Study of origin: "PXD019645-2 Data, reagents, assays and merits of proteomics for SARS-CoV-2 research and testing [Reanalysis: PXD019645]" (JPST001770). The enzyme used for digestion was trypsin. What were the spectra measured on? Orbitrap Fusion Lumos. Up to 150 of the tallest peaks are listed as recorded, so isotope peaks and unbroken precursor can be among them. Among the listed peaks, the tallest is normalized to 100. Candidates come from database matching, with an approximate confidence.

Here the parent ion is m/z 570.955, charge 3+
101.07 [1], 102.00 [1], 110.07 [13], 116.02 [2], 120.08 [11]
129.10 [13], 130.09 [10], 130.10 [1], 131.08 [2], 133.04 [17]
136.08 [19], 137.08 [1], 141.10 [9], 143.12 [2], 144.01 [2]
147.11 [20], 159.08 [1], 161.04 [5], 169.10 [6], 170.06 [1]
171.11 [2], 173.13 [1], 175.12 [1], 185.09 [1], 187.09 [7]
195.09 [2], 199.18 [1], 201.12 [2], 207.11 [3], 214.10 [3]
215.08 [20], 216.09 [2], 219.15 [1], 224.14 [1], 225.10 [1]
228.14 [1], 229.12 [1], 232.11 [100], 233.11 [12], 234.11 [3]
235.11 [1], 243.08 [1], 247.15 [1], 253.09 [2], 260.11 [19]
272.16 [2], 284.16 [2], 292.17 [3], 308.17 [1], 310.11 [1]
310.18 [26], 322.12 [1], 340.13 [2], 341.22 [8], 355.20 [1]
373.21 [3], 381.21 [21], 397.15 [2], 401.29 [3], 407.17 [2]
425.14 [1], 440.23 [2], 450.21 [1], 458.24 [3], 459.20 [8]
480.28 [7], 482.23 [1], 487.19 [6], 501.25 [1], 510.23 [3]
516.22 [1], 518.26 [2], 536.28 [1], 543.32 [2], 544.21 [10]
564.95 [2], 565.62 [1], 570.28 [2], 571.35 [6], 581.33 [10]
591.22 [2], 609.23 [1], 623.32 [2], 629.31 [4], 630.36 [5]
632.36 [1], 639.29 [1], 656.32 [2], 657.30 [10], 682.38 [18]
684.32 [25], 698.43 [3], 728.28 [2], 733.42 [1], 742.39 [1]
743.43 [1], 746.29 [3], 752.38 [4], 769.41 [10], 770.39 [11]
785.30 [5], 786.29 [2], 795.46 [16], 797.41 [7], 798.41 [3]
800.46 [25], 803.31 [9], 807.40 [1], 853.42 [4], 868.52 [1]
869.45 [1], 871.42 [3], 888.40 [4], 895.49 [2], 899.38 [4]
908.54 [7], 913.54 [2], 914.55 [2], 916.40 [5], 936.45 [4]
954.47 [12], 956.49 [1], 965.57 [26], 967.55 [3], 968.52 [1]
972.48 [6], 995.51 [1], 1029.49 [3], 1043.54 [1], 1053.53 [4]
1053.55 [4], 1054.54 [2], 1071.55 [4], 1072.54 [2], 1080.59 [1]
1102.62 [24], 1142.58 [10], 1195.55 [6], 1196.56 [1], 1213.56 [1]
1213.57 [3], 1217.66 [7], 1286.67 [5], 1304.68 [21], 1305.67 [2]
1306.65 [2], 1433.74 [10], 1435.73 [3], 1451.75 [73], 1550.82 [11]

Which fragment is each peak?
147.11 (y1); 310.18 (y2); 381.21 (y3); 480.28 (y4); 581.33 (y5); 682.38 (y6); 795.46 (y7); 908.54 (y8); 965.57 (y9); 1102.62 (y10); 1217.66 (y11); 1304.68 (y12); 1451.75 (y13); 1550.82 (y14); 260.11 (b2); 407.17 (b3); 609.23 (b5); 746.29 (b6); 803.31 (b7); 916.40 (b8); 1029.49 (b9); 129.10 (y1-H2O); 130.09 (y1-NH3); 292.17 (y2-H2O); 1286.67 (y12-H2O); 1433.74 (y13-H2O); 591.22 (b5-H2O); 728.28 (b6-H2O); 785.30 (b7-H2O); 1213.57 (b11-H2O); 133.04 (a1); 232.11 (a2); 888.40 (a8); 564.95 (p-H2O(3+)); 143.12 (internal GL-CO); 171.11 (internal GL); 173.13 (internal TV-CO); 195.09 (internal HG); 201.12 (internal TV); 207.11 (internal FS-CO); 219.15 (internal VF-CO); 225.10 (internal DH-CO); 235.11 (internal FS); 247.15 (internal VF); 253.09 (internal DH); 272.16 (internal TVA); 308.17 (internal HGL); 310.11 (internal DHG); 322.12 (internal SDH-H2O); 340.13 (internal SDH); 373.21 (internal TTVA); 397.15 (internal SDHG); 487.19 (internal FSDH); 110.07 (imm H); 120.08 (imm F); 136.08 (imm Y); 130.10 (y1-H2O M+1); 137.08 (imm Y M+1); 233.11 (a2 M+1)

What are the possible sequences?
C[Carbamidomethyl]VFSDHGLLTTVAYK
Assignment confidence: very high

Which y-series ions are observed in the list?
y1, y2, y3, y4, y5, y6, y7, y8, y9, y10, y11, y12, y13 and y14.

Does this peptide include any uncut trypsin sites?
The peptide contains none.

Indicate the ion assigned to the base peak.
m/z: 232.11 | Ion: a2 | Description: the first 2 residues (CV), charge 1+, minus CO